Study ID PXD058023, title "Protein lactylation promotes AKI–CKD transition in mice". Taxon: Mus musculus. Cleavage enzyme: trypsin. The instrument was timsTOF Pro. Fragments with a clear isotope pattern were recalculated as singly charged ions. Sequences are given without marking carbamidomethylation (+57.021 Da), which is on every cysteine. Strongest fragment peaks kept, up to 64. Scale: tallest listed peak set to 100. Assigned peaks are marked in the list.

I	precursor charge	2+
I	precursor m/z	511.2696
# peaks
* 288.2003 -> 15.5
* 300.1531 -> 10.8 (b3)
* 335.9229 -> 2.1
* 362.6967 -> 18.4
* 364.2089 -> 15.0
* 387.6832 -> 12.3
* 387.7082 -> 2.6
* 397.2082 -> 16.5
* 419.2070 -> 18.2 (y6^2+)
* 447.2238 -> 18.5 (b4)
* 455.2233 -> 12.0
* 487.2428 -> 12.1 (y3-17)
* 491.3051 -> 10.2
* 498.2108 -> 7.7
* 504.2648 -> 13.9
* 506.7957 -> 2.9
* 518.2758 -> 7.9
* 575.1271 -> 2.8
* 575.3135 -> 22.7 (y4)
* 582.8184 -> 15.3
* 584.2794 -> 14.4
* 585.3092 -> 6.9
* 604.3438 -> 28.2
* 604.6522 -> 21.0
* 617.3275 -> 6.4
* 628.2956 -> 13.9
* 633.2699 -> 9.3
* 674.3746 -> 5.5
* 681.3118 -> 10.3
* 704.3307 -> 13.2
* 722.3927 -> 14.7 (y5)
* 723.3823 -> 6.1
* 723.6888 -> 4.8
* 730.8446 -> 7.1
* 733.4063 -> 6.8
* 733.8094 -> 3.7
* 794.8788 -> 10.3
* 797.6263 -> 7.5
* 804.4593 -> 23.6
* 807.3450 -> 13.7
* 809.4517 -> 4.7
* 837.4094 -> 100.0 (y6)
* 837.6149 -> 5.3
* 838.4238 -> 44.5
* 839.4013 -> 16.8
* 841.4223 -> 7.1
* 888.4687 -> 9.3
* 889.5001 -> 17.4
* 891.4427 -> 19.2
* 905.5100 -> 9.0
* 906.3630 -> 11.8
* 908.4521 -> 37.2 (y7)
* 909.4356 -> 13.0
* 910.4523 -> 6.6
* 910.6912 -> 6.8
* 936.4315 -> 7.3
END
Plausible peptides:
1. LADFAK(hib)DR	85%
2. another sequence or form	15%
Theoretical neutral mass: 1020.5240 Da
Error: +0.6 ppm
Explained intensity: 30%
Backbone bonds with an ion: 4 of 7
Precursor neutral mass: 1020.525 Da
Residues whose order the peaks leave open: A5-R8